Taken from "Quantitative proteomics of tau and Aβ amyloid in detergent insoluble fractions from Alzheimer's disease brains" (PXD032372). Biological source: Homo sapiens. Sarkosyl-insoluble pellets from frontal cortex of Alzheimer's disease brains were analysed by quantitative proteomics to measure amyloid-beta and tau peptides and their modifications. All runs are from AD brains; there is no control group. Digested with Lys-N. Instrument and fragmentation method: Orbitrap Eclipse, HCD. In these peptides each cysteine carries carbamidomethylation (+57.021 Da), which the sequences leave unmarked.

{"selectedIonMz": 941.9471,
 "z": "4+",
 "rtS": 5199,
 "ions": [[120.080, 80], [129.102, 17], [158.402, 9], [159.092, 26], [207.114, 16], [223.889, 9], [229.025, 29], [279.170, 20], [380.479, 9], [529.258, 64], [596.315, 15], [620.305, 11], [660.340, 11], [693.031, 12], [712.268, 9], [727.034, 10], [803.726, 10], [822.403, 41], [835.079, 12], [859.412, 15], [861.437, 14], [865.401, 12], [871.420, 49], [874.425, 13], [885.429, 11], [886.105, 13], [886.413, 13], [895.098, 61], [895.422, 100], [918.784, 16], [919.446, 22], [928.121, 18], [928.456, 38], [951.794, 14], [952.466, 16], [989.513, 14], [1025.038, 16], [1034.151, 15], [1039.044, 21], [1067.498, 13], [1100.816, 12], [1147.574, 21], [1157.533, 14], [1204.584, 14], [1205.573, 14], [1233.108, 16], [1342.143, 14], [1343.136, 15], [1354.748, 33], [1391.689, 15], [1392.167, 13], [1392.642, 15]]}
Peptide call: KADRAGVLAGHDNRVSCLGVTDDGM[Oxidation]AVATGSWDSFL
ID confidence: fairly confident, 90%
PTMs: oxidation on M25
Chemical formula: C158H250N48O55S2
Precursor mass error: -2.4 ppm
Explained intensity: 42%
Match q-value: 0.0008
Source protein: Guanine nucleotide-binding protein G(I)/G(S)/G(T) subunit beta-1 (GNB1, P62873)
Protein's organism: Homo sapiens
Measured neutral mass: 3763.759 Da
Fragment matches: {"279.170": "y2", "596.315": "b12^2", "989.513": "b19^2", "1039.044": "b20^2", "693.031": "b20^3", "1204.584": "b23^2", "1233.108": "b24^2", "822.403": "b24^3", "871.420": "b25^3", "1342.143": "b26^2", "895.098": "b26^3", "1391.689": "b27^2", "928.121": "b27^3", "951.794": "b28^3", "120.080": "imm F", "159.092": "imm W", "928.456": "b27^3+i"}